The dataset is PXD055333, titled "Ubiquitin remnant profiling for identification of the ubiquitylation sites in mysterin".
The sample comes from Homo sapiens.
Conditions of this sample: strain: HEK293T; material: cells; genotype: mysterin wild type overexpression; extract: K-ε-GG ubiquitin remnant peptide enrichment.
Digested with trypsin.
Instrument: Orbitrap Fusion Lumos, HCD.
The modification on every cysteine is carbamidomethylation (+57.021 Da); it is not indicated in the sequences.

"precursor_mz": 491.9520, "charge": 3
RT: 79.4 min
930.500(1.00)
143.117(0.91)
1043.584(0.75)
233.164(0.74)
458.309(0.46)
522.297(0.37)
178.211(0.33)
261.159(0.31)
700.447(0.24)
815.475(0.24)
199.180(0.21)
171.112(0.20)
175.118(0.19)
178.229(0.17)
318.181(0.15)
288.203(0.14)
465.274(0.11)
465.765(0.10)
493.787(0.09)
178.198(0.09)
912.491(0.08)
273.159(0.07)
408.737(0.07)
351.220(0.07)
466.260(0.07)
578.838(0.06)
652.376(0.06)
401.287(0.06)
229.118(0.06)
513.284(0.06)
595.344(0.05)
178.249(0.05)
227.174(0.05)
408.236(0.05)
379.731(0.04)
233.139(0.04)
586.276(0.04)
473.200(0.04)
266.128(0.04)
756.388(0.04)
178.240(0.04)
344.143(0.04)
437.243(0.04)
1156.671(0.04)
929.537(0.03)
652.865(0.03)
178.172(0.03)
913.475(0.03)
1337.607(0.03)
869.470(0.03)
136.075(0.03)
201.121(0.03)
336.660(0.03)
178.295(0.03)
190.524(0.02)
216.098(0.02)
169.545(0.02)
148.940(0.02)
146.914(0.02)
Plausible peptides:
- GLFIIDDK(gg)GILR 0.99
Calculated monoisotopic mass: 1472.8351 Da
Mass error: -0.6 ppm
Backbone bonds with an ion: 10 of 11
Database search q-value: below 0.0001
Neutral mass: 1472.834 Da
Explained peaks: 143.117 (a2); 171.112 (b2); 175.118 (y1); 199.180 (II-CO internal); 201.121 (ID-CO internal); 227.174 (II internal); 229.118 (ID internal); 233.164 (LF-CO internal); 261.159 (LF internal); 288.203 (y2); 318.181 (b3); 344.143 (IDD internal); 401.287 (y3); 408.236 (y6++); 458.309 (y4); 473.200 (DDK(gg) internal); 513.284 (y8-H2O++); 522.297 (y8++); 578.838 (y9++); 652.376 (y10++); 700.447 (y5); 756.388 (b7-H2O); 815.475 (y6); 912.491 (y7-H2O); 913.475 (y7-NH3); 930.500 (y7); 1043.584 (y8); 1156.671 (y9)